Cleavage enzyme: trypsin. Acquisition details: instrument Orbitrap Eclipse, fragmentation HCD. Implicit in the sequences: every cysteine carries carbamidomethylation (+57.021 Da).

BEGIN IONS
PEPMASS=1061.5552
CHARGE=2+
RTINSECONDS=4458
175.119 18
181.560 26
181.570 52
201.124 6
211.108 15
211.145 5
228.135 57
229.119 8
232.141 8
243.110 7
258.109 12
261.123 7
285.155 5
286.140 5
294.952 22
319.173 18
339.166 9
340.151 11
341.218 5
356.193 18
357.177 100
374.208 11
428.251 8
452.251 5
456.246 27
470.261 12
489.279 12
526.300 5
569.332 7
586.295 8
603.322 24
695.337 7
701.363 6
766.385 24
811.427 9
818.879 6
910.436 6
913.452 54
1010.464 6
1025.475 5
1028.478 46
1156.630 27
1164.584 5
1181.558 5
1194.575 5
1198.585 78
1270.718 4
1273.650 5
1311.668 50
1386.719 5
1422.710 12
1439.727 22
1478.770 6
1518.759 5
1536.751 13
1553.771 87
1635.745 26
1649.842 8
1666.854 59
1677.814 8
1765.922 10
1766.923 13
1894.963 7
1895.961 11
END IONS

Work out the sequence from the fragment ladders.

Since the precursor at m/z 1061.5552 has charge 2+, its neutral mass is 2121.096 Da.

y series, C-terminal end first, starting from the mass of water plus a proton (19.018):
y1 175.119: +156.101 = R
y2 232.141: +57.022 = G
y3 319.173: +87.032 = S
y 489.279: +170.106 = a gap consistent with A + V, or G + L/I
y 603.322: +114.043 = N
y 766.385: +163.063 = Y
y 913.452: +147.067 = F
y 1028.478: +115.026 = D
y 1198.585: +170.107 = a gap consistent with A + V, or G + L/I
y 1311.668: +113.083 = L/I
y 1439.727: +128.059 = Q
y 1553.771: +114.044 = N
y 1666.854: +113.083 = L/I
y 1765.922: +99.068 = V
y 1894.963: +129.041 = E
Taking the last y ion from MH+ leaves 227.14 = a gap consistent with A + R, or L/I + N, or Q + V

The b series goes from the N-terminus, and its starting value is a proton (1.007):
b2 228.135: +227.128 = a gap consistent with A + R, or L/I + N, or Q + V
b3 357.177: +129.042 = E
b4 456.246: +99.069 = V
b5 569.332: +113.086 = L/I
b7 811.427: +242.095 = a gap consistent with N + Q

Result: [227.128 Da]EVLNQL[170.107 Da]DFYN[170.106 Da]SGR, incomplete where a mass is shown. Read L as L or I.

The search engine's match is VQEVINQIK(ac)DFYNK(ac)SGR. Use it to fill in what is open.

227.128 = VQ (calculated 227.127)
170.107 = K(ac) (calculated 170.106)
170.106 = K(ac) (calculated 170.106)
Total: 2121.085 Da calculated, 2121.096 Da from the precursor.

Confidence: 90%
Ions assigned: b3 357.177; y12 1553.771; y9 1198.585; y13 1666.854; b2 228.135; y7 913.452; y10 1311.668; y8 1028.478; b4 456.246; y6 766.385; y5 603.322; y11 1439.727; y1 175.119; internal INQ 356.193; y3 319.173; b2-NH3 211.108; y14 isotope 1766.923; y12-NH3 1536.751; internal QE 258.109; internal QEVI 470.261; y11-NH3 1422.710; y4 489.279; b3-NH3 340.151; y15 isotope 1895.961; y14 1765.922; b3-H2O 339.166; b7 811.427; y5-NH3 586.295; a4 428.251; internal EV 229.119; y2 232.141; y13-NH3 1649.842; internal NQ 243.110; b5 569.332; y15 1894.963; y8-H2O 1010.464; internal EV-CO 201.124; internal NK(ac) 285.155; y9-NH3 1181.558; internal NQIK(ac) 526.300; internal K(ac)D 286.140